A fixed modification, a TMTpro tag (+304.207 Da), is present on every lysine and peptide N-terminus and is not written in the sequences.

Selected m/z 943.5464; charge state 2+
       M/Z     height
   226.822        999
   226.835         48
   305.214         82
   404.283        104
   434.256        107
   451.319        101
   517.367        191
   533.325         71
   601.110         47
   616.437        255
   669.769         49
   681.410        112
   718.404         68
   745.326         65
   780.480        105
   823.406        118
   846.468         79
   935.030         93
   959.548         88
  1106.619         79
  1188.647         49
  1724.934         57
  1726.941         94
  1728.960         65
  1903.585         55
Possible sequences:
#1 EVANQLFVTEK 0.99
Calculated monoisotopic mass: 1885.0806 Da | Error: -1.3 ppm | Share of listed intensity explained: 33% | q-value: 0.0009 | Source protein: Putative transcriptional regulator, LuxR family (Bd1826, Q6MM22) | Measured neutral mass: 1885.078 Da | Stretches of unproven order: A3-N4, T9-E10
Peak assignments:
451.319,y1 +K
681.410,y3 +TE
780.480,y4 +V
434.256,b1 +E
533.325,b2 +V
718.404,b4 +AN
846.468,b5 +Q
959.548,b6 +L
1106.619,b7 +F
1188.647,b8-NH3
935.030,precursor-NH3++
305.214,tag ion

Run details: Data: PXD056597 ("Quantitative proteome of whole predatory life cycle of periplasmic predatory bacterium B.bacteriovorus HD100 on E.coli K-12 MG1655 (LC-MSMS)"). Sampled organism(s): Bdellovibrio bacteriovorus HD100. Recorded for this sample: strain: HD100 and K-12 MG1655; material: cell pellet; genotype: wild type; medium: Ca/HEPES buffer. The proteins had been digested by trypsin. Which instrument? Orbitrap Fusion Lumos.